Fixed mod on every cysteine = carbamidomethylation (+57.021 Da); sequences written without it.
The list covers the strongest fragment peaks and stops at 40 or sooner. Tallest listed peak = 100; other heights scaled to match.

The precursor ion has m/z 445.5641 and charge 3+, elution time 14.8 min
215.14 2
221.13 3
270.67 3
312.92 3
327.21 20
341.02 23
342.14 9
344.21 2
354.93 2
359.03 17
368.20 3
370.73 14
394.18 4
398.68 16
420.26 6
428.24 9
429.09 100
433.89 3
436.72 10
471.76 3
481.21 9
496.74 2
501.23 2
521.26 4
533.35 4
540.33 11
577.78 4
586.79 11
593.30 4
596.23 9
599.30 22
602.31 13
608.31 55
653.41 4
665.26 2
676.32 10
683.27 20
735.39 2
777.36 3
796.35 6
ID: KADDAVTLDTTGK
Confidence in the match: fairly high
Chemical formula: C55H95N15O23
Monoisotopic mass: 1333.6725 Da
Precursor mass error: -1.5 ppm
Share of listed intensity explained: 2%
Cleavages seen: 3 of 12
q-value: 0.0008
Protein match: Cytidylate kinase (cmk, P63805)
Species: Staphylococcus aureus
Neutral mass: 1333.670 Da
Residues whose order the peaks leave open: K1-A5, T7-L8, D9-K13
Fragment ions: y5 at 521.26; y7 at 735.39; y7^2 at 368.20; b5 at 501.23

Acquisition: Derived from Staphylococcus aureus. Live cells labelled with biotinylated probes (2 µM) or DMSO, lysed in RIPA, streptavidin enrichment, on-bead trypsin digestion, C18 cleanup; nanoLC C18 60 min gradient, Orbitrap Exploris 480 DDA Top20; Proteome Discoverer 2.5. Conditions of this sample: strain: USA300 JE2; material: cells; medium: tryptic soy agar with 100 mM MgCl2; time: 24 h growth; extract: streptavidin enrichment of probe-labelled proteins. Enzymatic digestion was performed using trypsin. Method used for fragmentation: CID.